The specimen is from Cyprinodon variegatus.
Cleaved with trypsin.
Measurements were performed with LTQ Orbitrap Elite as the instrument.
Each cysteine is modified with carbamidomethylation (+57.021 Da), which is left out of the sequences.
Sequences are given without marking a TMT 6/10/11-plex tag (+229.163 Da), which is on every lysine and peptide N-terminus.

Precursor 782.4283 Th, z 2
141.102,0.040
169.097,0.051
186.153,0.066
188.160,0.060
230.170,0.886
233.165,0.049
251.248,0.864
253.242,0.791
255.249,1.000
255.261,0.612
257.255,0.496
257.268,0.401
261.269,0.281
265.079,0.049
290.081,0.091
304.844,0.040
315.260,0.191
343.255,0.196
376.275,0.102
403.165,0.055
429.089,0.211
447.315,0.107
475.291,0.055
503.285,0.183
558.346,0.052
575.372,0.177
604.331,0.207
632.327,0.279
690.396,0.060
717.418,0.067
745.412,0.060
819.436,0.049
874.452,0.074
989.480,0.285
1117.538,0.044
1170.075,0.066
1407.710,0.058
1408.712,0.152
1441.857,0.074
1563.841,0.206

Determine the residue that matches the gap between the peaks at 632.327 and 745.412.
The difference is 113.085, which corresponds to leucine or isoleucine (L/I), residue mass 113.084.

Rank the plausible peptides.
#1 LCELEDQAK (99%)

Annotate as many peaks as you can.
whole tag (230.170) | a(1) (315.260) | b(1) (343.255) | y(1) (376.275) | internal CEL (403.165) | y(2) (447.315) | a(2) (475.291) | b(2) (503.285) | y(3)-NH3 (558.346) | y(3) (575.372) | a(3) (604.331) | b(3) (632.327) | y(4) (690.396) | a(4) (717.418) | b(4) (745.412) | y(5) (819.436) | b(5) (874.452) | b(6) (989.480) | b(7) (1117.538) | precursor (1563.841)

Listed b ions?
b1, b2, b3, b4, b5, b6 and b7.